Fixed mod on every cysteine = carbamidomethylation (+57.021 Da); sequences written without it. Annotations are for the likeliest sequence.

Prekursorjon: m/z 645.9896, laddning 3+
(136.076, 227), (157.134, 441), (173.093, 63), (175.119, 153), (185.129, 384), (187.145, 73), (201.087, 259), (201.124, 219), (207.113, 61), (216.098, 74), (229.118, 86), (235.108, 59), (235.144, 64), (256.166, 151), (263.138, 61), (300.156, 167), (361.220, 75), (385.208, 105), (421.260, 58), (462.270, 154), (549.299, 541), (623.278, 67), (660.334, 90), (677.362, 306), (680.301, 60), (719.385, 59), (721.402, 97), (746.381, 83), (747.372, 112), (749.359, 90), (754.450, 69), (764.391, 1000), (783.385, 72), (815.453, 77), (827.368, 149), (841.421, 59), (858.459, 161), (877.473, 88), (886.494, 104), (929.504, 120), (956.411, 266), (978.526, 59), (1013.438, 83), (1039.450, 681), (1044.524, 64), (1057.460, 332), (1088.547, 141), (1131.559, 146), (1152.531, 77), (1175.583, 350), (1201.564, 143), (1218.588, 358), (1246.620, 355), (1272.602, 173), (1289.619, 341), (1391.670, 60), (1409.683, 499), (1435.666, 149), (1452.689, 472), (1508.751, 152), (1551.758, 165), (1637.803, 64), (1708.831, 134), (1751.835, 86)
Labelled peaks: y1+ at 175.119, y3+ at 421.260, y5+ at 721.402, y6+ at 858.459, y7+ at 929.504, y8+ at 1044.524, y9+ at 1131.559, y10+ at 1218.588, y11+ at 1289.619, y12+ at 1452.689, y13+ at 1551.758, y15+ at 1751.835, b2+ at 185.129, b3+ at 256.166, b4+ at 385.208, y10-NH3+ at 1201.564, y11-NH3+ at 1272.602, y12-NH3+ at 1435.666, b14-H2O++ at 749.359, a2+ at 157.134, int(AEV) at 300.156, immonium Y at 136.076
Sequence: ALAEVYASSDAHEK[Carbamyl]FVR, 90%
PTMs: carbamylation on K14
Calculated monoisotopic mass: 1934.9486 Da
Precursor mass error: -0.9 ppm
Bonds covered: 13 of 16
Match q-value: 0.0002
Order not fixed by the main ion series: A1-L2, E13-K14, F15-V16

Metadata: Taxonomy: Enterobacter cloacae. Recorded for this sample: strain: ATCC 23355; material: cell lysate; extract: streptavidin enrichment of click-labelled proteins. Protein digestion was performed with trypsin. MS instrument: Q Exactive Plus. Processing: isotope clusters collapsed and converted to charge 1; other peaks left as measured.